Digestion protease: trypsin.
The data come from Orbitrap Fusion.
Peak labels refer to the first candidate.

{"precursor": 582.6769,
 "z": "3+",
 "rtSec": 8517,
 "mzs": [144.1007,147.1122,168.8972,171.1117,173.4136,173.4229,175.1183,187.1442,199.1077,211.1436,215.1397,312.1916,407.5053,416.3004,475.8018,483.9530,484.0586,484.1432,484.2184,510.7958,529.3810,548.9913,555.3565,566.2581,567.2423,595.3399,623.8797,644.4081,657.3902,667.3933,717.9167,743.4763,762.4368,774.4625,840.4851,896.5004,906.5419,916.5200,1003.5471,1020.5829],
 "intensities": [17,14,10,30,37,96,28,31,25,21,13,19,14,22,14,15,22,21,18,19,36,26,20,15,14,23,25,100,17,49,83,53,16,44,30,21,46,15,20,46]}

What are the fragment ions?
175.1183,y1
416.3004,y3
529.3810,y4
644.4081,y5
743.4763,y6
906.5419,y7
1020.5829,y8
510.7958,y8^2
623.8797,y10^2
667.3933,y11^2
717.9167,y12^2
774.4625,y13^2
548.9913,y14^3
199.1077,b2
312.1916,b3
840.4851,b8
1003.5471,b9
595.3399,b6-H2O
171.1117,a2
187.1442,int. LT-CO
211.1436,int. PL
215.1397,int. LT

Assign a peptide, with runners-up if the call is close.
TPLTSIINYVDLLKR
Chance of being right: 99%